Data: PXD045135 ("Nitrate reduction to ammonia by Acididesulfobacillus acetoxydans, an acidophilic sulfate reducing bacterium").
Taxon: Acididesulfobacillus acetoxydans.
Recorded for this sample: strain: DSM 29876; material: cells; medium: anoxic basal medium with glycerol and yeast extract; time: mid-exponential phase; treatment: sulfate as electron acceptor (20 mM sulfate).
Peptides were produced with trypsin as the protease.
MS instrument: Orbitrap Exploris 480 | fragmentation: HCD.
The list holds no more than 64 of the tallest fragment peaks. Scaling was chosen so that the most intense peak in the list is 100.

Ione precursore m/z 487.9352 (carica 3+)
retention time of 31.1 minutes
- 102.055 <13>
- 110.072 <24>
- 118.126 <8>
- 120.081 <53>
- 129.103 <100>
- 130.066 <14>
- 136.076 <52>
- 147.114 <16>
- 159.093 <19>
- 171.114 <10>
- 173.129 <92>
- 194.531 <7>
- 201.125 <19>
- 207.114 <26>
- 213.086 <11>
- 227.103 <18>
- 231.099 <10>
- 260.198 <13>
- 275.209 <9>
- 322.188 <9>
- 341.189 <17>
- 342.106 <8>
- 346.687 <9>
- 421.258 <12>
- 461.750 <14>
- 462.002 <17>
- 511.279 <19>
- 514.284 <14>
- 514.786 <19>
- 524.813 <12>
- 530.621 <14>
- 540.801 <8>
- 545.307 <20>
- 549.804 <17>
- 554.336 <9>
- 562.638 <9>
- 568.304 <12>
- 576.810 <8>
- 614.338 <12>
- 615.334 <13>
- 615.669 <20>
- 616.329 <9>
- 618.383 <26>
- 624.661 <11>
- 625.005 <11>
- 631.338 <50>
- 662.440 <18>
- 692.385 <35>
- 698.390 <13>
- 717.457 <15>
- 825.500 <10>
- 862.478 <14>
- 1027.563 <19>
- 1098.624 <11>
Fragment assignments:
322.188 → y_2 +FR
421.258 → y_3 +V
662.440 → y_5 +LK
825.500 → y_6 +Y
1027.563 → y_8 +DS
514.284 → y_8^2+
549.804 → y_9^2+ +A
631.338 → y_10^2+ +Y
201.125 → b_2 +SI
540.801 → y_9-18^2+
173.129 → a_2
120.081 → imm(F)
136.076 → imm(Y)
Peptide call: SIYADSYLKVFR - 99%
Modified residues: none
Elemental formula: C69H104N16O19
Calculated mass: 1460.7664 Da
Mass error: +11.9 ppm
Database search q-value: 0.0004
Protein's organism: Acididesulfobacillus acetoxydans
Observed mass: 1460.784 Da
Order taken from the database: S1-I2, D5-S6, L8-K9, F11-R12